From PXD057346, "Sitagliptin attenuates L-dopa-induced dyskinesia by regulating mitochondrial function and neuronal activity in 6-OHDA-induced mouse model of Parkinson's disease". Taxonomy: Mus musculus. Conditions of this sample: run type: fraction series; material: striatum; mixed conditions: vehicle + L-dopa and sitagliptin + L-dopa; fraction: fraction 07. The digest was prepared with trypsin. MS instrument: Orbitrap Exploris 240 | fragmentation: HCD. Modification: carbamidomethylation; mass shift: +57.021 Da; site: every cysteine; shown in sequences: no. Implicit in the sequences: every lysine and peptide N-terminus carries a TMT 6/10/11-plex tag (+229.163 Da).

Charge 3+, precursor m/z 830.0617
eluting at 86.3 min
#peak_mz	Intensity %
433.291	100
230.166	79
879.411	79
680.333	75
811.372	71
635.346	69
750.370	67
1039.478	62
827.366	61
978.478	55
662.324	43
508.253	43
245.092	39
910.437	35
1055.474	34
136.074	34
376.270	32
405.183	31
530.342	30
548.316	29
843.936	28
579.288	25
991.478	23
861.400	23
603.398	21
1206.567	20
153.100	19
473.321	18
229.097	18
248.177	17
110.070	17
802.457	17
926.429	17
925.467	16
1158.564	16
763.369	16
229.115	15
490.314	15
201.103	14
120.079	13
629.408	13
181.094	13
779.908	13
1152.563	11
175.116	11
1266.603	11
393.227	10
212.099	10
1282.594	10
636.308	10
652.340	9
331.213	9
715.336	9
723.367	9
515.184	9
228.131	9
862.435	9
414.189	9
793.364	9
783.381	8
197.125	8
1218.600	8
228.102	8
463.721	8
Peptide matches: {"YDATMVEINPM[Oxidation]VEDSDGK": "moderate", "YDATM[Oxidation]VEINPMVEDSDGK": "very low"}
Too few site-determining ions to place the modification firmly.
Peak labels under the best match: [(376.270, "y1"), (433.291, "y2"), (548.316, "y3"), (635.346, "y4"), (750.370, "y5"), (879.411, "y6"), (978.478, "y7"), (393.227, "b1"), (508.253, "b2"), (579.288, "b3"), (680.333, "b4"), (811.372, "b5"), (910.437, "b6"), (1039.478, "b7"), (1152.563, "b8"), (1266.603, "b9"), (861.400, "y6-18"), (1158.564, "y9-64"), (662.324, "b4-18"), (793.364, "b5-18"), (652.340, "a4"), (783.381, "a5"), (212.099, "int(NP)"), (228.131, "int(IN)"), (229.115, "int(VE)"), (245.092, "int(PM[Oxidation])"), (136.074, "Y immonium"), (230.166, "intact tag")]